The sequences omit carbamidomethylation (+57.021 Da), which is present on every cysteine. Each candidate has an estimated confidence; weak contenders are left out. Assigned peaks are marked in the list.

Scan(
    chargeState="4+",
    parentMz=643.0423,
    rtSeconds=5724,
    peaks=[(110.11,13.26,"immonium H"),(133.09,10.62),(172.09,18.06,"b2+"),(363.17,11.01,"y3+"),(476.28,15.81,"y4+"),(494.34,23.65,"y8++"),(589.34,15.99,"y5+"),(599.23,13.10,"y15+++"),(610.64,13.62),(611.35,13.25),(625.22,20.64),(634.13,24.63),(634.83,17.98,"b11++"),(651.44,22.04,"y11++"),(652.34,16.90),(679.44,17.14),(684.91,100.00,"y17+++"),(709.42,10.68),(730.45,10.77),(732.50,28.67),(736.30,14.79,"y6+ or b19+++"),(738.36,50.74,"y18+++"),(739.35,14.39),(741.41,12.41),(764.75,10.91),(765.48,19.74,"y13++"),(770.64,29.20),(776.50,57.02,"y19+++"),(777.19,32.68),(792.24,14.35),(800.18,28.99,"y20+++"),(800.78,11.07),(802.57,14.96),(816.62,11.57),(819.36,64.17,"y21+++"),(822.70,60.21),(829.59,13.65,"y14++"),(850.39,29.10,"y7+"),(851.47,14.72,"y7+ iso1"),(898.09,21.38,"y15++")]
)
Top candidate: NGADCPCHQLDNLSHNFLIMGR
Reliability: near certain
Lower-ranked matches: none in contention
Modifications: only the fixed ones
Elemental formula: C106H165N35O34S3
Precursor error: -0.8 ppm
Cleavages seen: 14 of 21
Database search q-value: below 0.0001
Protein match: Secreted frizzled-related protein 1 (Sfrp1, Q8C4U3)
Position in protein: 252-273
Precursor neutral mass: 2568.140 Da
Residues whose order the peaks leave open: P6-C7, L10-D11, N12-S14, N16-F17, M20-R22

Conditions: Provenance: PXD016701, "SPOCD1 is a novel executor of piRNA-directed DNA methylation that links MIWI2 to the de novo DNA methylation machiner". The sample comes from Mus musculus. The study asks how the piRNA-guided protein MIWI2 directs de novo DNA methylation of young transposable elements in male foetal germ cells. Anti-HA affinity purifications from foetal testes of mice carrying HA-tagged SPOCD1 were compared with the same purification from wild-type testes to find SPOCD1-associated proteins, with lysates treated with benzonase. Recorded for this sample: material: foetal testis; time: embryonic day 16.5; genotype: Spocd1 HA-tagged (Spocd1HA/+); treatment: benzonase; extract: anti-HA immunoprecipitation. For digestion, trypsin was used. The fragmentation method was HCD, and the measurements were made on Orbitrap Fusion Lumos. Fragment masses are of low resolution, good to about 0.5 m/z.